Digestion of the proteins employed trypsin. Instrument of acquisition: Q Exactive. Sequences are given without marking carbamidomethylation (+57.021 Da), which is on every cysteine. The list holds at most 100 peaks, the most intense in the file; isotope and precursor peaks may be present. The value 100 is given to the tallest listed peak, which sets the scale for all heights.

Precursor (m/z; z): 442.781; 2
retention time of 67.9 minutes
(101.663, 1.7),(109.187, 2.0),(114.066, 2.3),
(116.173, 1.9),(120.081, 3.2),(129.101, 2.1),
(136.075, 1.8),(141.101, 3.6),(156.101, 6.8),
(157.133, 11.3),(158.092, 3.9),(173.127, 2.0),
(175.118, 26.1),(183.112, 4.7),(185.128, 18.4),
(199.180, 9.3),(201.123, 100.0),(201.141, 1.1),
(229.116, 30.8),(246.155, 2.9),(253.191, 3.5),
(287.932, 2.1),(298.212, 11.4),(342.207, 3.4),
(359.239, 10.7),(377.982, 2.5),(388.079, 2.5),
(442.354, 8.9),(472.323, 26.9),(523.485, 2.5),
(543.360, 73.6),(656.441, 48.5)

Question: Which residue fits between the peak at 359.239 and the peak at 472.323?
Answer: The spacing of 113.084 matches leucine or isoleucine (L/I), whose residue mass is 113.084.

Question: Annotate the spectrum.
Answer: internal IA-CO = 157.133 | y1-NH3 = 158.092 | y1 = 175.118 | internal IA = 185.128 | a2 = 201.123 | b2 = 229.116 | y2 = 246.155 | internal LIA = 298.212 | y3 = 359.239 | y4 = 472.323 | y5 = 543.360 | y6 = 656.441

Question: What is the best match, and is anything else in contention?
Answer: DLIALIAR (very strong)

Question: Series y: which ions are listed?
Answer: y1, y2, y3, y4, y5 and y6.